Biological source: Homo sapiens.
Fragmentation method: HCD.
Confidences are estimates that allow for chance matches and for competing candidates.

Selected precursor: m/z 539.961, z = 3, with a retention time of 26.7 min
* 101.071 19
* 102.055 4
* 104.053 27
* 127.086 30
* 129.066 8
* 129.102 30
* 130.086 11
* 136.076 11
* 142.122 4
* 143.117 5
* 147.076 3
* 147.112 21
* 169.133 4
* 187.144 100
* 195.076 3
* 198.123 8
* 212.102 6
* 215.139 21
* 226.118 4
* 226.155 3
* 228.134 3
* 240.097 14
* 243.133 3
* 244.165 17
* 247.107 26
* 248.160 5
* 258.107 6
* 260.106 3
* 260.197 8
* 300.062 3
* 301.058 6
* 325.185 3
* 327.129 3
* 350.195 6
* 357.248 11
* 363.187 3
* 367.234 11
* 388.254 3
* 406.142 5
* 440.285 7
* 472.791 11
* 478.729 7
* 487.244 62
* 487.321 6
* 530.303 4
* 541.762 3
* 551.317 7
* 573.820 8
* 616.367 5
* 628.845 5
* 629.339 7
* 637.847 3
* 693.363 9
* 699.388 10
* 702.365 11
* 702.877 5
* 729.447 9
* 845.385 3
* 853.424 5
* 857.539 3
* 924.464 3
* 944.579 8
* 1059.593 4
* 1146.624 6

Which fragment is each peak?
147.11 y1 +K, 260.20 y2 +I, 388.25 y3 +Q, 487.32 y4 +V, 244.17 y4++, 616.37 y5 +E, 729.45 y6 +L, 857.54 y7 +K, 944.58 y8 +S, 472.79 y8++, 1059.59 y9 +N[Deamidated], 530.30 y9++, 1146.62 y10 +S, 573.82 y10++, 637.85 y11++ +Q, 702.37 y12++ +E, 215.14 b2 +TL, 129.10 y1-H2O, 130.09 y1-NH3, 628.85 y11-H2O++, 629.34 y11-NH3++, 693.36 y12-H2O++, 187.14 a2, 228.13 int. VQ, 240.10 int. EQ-H2O, 243.13 int. LE, 258.11 int. EQ, 101.07 imm Q, 102.06 imm E

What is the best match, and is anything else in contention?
{"TLEQSN[Deamidated]SKLEVQIK": "99%"}

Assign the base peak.
The peak at m/z 187.144 is assigned to a2, which represents the first 2 residues (TL), charge 1+, minus CO.

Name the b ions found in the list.
b2.